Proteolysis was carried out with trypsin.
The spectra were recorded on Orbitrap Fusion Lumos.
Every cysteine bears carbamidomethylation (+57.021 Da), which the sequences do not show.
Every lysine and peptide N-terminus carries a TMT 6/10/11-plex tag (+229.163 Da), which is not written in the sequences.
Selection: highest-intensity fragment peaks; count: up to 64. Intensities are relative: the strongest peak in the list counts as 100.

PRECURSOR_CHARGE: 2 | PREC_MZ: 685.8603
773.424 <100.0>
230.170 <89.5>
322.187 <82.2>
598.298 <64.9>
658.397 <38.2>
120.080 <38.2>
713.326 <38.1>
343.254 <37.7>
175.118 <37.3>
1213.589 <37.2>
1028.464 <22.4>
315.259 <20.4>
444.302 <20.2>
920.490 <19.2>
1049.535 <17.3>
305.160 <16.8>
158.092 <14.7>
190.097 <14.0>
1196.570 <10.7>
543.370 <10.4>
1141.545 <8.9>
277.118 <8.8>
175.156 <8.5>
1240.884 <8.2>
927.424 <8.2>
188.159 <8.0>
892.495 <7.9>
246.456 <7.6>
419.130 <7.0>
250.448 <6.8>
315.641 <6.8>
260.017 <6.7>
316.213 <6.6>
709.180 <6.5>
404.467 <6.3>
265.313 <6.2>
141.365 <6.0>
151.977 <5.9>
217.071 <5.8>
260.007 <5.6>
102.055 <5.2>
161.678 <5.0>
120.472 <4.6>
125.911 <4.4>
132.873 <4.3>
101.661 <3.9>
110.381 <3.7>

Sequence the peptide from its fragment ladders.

Precursor m/z = 685.8603, charge = 2+, neutral mass = 1369.706 Da.

y-ion ladder, read starting at the C-terminus, from H2O plus a proton (19.018):
y1 175.118: +156.100 = R
y2 322.187: +147.069 = F
y4 598.298: +276.111 = possibly E + F
y5 713.326: +115.028 = D
y7 927.424: +214.098 = possibly D + V
y8 1028.464: +101.040 = T
Delta (MH+ - last y): 342.25 = L/I with the terminal +229.16

Reading from the N-terminal end, the b series starts at a proton (1.007):
b1 343.254: +342.247 = L/I with the terminal +229.16
b2 444.302: +101.048 = T
b3 543.370: +99.068 = V
b4 658.397: +115.027 = D
b5 773.424: +115.027 = D
b6 920.490: +147.066 = F
b7 1049.535: +129.045 = E
From the final b ion to the full peptide (MH+, water subtracted): 303.17 = possibly F + R

Match: LTVDDFEFR, calculated mass 1369.708 Da. The ladders do not distinguish L from I.

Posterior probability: 99%
Fragment assignments:
imm(E)	102.055
imm(F)	120.080
y1-NH3	158.092
y1	175.118
whole tag	230.170
internal-FE	277.118
y2-NH3	305.160
a1	315.259
y2	322.187
b1	343.254
b2	444.302
b3	543.370
y4	598.298
b4	658.397
y5	713.326
b5	773.424
a6	892.495
b6	920.490
y7	927.424
y8	1028.464
b7	1049.535